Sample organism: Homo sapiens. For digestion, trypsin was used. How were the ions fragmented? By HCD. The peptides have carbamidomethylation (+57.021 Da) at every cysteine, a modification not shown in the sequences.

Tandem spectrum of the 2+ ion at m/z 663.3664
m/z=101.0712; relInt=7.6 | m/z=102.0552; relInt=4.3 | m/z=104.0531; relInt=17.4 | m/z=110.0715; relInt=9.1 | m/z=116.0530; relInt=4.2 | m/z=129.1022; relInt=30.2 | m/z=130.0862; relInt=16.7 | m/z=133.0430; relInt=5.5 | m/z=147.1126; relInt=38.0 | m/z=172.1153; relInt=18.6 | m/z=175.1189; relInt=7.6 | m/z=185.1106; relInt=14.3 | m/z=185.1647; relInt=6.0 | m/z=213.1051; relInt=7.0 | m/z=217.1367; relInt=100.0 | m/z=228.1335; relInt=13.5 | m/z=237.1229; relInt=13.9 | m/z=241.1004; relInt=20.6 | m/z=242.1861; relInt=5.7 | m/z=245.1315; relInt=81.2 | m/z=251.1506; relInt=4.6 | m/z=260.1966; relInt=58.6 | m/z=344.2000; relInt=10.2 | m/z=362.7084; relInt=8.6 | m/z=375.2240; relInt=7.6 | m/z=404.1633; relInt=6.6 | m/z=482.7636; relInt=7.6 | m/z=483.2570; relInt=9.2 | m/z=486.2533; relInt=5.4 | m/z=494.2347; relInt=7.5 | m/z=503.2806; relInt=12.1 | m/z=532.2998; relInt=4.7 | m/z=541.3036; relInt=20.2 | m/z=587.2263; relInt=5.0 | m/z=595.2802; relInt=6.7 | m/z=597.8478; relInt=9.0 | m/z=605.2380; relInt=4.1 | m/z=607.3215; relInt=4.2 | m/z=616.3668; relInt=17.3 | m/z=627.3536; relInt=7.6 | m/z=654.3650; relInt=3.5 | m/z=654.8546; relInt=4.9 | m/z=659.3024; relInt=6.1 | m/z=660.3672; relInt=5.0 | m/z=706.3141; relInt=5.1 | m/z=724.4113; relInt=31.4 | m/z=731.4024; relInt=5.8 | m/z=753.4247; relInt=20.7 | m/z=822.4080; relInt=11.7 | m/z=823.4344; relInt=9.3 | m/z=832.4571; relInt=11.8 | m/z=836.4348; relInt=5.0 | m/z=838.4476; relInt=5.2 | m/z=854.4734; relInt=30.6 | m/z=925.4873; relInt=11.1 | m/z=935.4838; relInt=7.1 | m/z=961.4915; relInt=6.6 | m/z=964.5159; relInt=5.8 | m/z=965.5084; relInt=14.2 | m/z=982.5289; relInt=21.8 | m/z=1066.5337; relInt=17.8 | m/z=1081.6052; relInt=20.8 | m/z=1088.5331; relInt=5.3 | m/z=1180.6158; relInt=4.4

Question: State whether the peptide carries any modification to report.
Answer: No modifications to list.

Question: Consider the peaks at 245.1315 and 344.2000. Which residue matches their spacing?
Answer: Observed difference: 99.0685. Matching residue: valine (V). Residue mass: 99.0684.

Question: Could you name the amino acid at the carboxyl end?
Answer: Lysine, symbol K.

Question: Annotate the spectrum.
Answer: 147.11 = y1+ +K, 260.20 = y2+ +L, 375.22 = y3+ +D, 503.28 = y4+ +Q, 616.37 = y5+ +L, 753.42 = y6+ +H, 854.47 = y7+ +T, 982.53 = y8+ +Q, 1081.61 = y9+ +V, 541.30 = y9++, 597.85 = y10++ +L, 245.13 = b2+ +ML, 344.20 = b3+ +V, 1066.53 = b9+, 129.10 = y1-H2O+, 130.09 = y1-NH3+, 242.19 = y2-H2O+, 486.25 = y4-NH3+, 964.52 = y8-H2O+, 965.51 = y8-NH3+, 482.76 = y8-H2O++, 483.26 = y8-NH3++, 532.30 = y9-H2O++, 217.14 = a2+, 654.37 = p-H2O++, 654.85 = p-NH3++, 228.13 = int(VQ), 251.15 = int(HL), 494.23 = int(HLQD), 101.07 = immonium Q, 104.05 = immonium M, 110.07 = immonium H

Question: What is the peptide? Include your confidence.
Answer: MLVQTHLQDLK
Chance of being right: 0.99

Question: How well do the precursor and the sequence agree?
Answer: The calculated m/z comes out at 663.3659, for an error of +0.7 ppm.